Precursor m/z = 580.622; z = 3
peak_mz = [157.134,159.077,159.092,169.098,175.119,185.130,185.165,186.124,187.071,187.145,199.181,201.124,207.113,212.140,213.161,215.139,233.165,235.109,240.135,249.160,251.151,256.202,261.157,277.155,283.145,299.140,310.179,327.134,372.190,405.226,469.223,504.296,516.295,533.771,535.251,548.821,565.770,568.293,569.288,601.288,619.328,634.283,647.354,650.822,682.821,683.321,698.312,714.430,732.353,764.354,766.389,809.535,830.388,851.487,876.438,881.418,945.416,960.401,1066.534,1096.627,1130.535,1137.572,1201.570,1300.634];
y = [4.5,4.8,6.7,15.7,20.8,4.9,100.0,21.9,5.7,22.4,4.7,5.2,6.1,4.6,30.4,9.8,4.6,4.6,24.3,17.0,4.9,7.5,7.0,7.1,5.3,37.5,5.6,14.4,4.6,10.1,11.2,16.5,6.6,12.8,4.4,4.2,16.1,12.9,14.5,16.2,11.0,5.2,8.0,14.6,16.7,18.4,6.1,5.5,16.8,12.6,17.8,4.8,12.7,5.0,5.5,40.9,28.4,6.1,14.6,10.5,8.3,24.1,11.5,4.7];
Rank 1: VLYYAK[Carbamidomethyl]DFDVFM[Oxidation]R 0.90
Modified residues: carbamidomethylation on K6 and oxidation on M12
Chemical formula: C82H118N18O22S
Monoisotopic mass: 1738.8389 Da
Matched intensity: 60%
Residues whose order the peaks leave open: V1-L2, F11-M12
Peak identities: 175.12 y1, 185.17 a2, 213.16 b2, 372.19 internal AK[Carbamidomethyl]D, 405.23 y3-CH4SO, 469.22 y3, 504.30 y4-CH4SO, 533.77 y8-CH4SO++, 535.25 internal YAK[Carbamidomethyl]D, 565.77 y8++, 568.29 y4, 569.29 y9-CH4SO++, 601.29 y9++, 650.82 y10-CH4SO++, 682.82 y10++, 683.32 y5, 732.35 y11-CH4SO++, 764.35 y11++, 766.39 y6-CH4SO, 830.39 y6, 881.42 y7-CH4SO, 945.42 y7, 1066.53 y8-CH4SO, 1130.54 y8, 1137.57 y9-CH4SO, 1201.57 y9, 1300.63 y10-CH4SO

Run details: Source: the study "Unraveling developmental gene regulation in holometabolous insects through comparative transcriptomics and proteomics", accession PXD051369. Organism(s): Bombyx mori. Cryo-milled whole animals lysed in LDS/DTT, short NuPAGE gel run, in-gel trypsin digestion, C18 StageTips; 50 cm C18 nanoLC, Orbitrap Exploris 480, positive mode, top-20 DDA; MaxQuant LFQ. Experimental condition: material: whole animal; time: pupa, day 3 post-pupation; stage: pupa. The proteins underwent trypsin digestion. Instrument = Orbitrap Exploris 480; fragmentation = HCD.